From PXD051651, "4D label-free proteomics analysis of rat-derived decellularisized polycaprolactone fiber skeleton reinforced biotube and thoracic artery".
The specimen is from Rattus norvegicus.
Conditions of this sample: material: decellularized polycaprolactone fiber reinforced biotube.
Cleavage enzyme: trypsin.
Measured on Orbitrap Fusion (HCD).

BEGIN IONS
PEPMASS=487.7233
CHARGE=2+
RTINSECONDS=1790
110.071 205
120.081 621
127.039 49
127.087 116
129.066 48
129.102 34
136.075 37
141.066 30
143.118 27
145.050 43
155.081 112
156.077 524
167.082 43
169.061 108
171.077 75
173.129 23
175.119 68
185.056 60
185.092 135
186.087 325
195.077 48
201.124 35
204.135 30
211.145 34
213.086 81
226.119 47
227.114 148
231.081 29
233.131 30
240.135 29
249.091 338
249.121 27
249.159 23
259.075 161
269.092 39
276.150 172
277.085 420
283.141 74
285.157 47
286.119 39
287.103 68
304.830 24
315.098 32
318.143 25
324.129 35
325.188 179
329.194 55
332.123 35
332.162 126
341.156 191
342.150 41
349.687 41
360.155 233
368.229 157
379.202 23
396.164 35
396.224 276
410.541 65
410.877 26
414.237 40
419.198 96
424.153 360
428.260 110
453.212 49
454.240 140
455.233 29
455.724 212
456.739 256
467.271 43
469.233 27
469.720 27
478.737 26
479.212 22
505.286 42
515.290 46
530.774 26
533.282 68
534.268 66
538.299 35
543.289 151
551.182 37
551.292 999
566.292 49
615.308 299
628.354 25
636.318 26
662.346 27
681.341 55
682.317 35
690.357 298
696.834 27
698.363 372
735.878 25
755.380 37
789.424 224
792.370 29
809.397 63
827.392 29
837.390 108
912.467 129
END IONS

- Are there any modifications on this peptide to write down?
  Yes. The peptide carries the following: oxidation on M1.

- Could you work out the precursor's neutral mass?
  Mass (neutral) 973.432 Da, computed as (m/z − 1.00728) × 2.

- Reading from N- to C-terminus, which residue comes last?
  Histidine (H).

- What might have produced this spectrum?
  M(ox)EFPLNAH, probability 99%

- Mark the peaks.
  y1+: 156.077
y2+: 227.114
y3+: 341.156
y4+: 454.240
y5+: 551.292
y5++: 276.150
y6+: 698.363
y6++: 349.687
b2+: 277.085
b3+: 424.153
y3-NH3+: 324.129
y5-NH3+: 534.268
y6-NH3+: 681.341
y7-H2O+: 809.397
b2-CH4SO+: 213.086
b2-H2O+: 259.075
b3-CH4SO+: 360.155
a2+: 249.091
parent-CH4SO++: 455.724
parent-NH3++: 479.212
int NA: 186.087
int PL: 211.145
int PLN: 325.188
int PLNA: 396.224
imm(H): 110.071
imm(F): 120.081

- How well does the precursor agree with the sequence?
  The m/z calculates to 487.7237, so the error is -0.7 ppm.

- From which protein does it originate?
  Collagen alpha-3(VI) chain (Col6a3, A0A8I6AHL9), residues 1280 to 1287 (not unique: other genes encoding it, 1).